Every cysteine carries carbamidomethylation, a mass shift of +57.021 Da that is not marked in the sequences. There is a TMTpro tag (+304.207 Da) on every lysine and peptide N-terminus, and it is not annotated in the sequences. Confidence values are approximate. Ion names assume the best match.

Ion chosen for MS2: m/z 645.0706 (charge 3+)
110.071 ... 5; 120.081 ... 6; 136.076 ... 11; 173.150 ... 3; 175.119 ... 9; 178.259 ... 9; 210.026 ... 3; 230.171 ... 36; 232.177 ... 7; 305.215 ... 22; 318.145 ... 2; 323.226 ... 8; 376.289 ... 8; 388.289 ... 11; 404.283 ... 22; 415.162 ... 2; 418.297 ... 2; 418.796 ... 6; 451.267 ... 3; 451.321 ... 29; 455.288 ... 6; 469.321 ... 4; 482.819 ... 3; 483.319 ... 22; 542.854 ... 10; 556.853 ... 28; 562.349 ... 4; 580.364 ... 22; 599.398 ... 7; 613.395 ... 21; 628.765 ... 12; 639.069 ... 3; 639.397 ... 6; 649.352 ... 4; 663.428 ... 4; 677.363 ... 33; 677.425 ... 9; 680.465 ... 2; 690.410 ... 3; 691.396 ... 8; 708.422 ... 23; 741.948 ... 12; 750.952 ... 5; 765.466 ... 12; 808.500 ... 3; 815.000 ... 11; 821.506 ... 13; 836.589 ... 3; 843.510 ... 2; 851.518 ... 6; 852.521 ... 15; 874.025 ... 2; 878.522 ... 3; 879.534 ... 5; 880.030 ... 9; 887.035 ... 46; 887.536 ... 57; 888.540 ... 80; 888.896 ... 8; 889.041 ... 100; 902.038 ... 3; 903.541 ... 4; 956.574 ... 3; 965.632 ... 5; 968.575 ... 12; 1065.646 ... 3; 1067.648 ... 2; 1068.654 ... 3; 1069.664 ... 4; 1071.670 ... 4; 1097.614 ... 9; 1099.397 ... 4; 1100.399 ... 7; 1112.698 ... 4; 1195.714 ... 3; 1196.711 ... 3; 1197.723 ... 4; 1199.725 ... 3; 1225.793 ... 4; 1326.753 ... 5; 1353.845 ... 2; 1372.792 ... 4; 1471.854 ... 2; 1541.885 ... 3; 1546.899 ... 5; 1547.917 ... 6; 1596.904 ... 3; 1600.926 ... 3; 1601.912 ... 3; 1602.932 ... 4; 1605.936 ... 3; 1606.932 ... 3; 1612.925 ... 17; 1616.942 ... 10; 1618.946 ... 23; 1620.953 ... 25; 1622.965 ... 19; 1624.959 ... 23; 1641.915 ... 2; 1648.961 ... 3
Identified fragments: 120.081 is immonium F, 305.215 is intact tag, 376.289 is a1+, 404.283 is b1+, 418.796 is b2++, 451.321 is y1+, 483.319 is b3++, 556.853 is b4++, 562.349 is y2-H2O+, 580.364 is y2+, 613.395 is b5++, 639.069 is parent-H2O+++, 639.397 is parent-NH3+++, 677.425 is b6++, 690.410 is y3-H2O+, 691.396 is y3-NH3+, 708.422 is y3+, 741.948 is b7++, 765.466 is y7++, 821.506 is y4+, 836.589 is b2+, 965.632 is b3+, 968.575 is y5+, 1097.614 is y6+, 1112.698 is b4+, 1225.793 is b5+, 1353.845 is b6+
Proposed sequence: VKEFLQEK - 99%
Matched intensity: 29%; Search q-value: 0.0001; Residues whose order the peaks leave open: none

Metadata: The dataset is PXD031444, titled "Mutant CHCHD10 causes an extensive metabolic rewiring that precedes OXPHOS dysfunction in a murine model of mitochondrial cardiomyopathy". Organism: Mus musculus. Recorded for this sample: material: heart. Digestion of the proteins employed trypsin. Acquisition: HCD on Orbitrap Fusion Lumos.